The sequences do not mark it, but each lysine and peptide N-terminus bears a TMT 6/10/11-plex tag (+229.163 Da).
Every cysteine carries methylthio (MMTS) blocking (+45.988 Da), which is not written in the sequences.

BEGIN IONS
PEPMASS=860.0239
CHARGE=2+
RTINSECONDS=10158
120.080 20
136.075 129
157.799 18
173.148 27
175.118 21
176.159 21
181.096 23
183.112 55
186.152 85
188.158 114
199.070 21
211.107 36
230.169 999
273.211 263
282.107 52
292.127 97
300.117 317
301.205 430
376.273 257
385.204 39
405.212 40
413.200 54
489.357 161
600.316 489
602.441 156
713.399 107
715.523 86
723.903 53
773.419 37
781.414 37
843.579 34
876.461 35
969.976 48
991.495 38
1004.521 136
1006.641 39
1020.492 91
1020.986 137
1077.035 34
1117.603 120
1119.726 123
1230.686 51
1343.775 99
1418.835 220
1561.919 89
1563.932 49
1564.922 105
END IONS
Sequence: APSDLYQIILK (prob. 0.99)
PTMs: only the fixed ones
Precursor error: -3.0 ppm
Matched intensity: 79%
Cleavages seen: 8 of 10
Precursor neutral mass: 1718.033 Da
Fragment assignments: 230.17 -> tag ion; 600.32 -> b4; 301.21 -> b1; 300.12 -> internal PSD; 273.21 -> a1; 376.27 -> y1; 1418.84 -> y10; 489.36 -> y2; 602.44 -> y3; 1004.52 -> b7; 136.08 -> Y immonium; 1119.73 -> y7; 1117.60 -> b8; 713.40 -> b5; 1343.78 -> b10; 292.13 -> internal YQ; 715.52 -> y4; 413.20 -> internal PSDL; 282.11 -> internal PSD-18; 1230.69 -> b9; 405.21 -> internal LYQ; 1006.64 -> y6; 876.46 -> b6; 843.58 -> y5

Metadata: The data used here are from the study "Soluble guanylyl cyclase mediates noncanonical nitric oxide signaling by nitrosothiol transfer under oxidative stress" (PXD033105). Species in the dataset: Mus musculus and Rattus norvegicus. Cleaved with trypsin. The mass spectrometer was Q Exactive HF.